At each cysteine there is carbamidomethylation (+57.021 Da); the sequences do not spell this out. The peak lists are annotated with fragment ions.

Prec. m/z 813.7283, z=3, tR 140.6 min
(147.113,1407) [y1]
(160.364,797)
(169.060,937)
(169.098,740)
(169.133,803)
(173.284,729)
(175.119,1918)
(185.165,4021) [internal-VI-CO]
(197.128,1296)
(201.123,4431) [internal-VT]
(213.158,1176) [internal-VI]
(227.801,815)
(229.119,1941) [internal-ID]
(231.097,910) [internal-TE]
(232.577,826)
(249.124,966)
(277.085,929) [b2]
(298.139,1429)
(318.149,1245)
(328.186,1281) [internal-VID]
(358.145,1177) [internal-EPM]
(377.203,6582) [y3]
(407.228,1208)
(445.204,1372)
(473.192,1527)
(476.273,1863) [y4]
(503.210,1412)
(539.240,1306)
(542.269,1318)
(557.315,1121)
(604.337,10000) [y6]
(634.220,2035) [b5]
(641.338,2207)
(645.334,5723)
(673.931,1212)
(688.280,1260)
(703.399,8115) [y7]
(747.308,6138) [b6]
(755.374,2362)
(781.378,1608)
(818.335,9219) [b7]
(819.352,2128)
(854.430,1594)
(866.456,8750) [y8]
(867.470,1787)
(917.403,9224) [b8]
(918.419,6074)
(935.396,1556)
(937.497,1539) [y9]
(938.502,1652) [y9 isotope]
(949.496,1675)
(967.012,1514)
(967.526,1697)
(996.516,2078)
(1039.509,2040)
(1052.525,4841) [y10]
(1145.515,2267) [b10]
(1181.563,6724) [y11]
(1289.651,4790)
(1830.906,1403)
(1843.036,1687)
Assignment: M(ox)EPMEIAVIDIEDAYVGAVTEK (more likely than not, 70%) / MEPM(ox)EIAVIDIEDAYVGAVTEK (less likely, 25%)
Protein: Large ribosomal subunit assembly factor BipA (typA, Q6MRF0)
Measured neutral mass: 2438.163 Da

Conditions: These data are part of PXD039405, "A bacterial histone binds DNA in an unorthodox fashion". Experimental condition: organism: Bdellovibrio bacteriovorus; material: cells; extract: whole cell extract; method: Q Exactive, HCD, 120 min gradient. Digestion was done with trypsin. Fragmentation | HCD.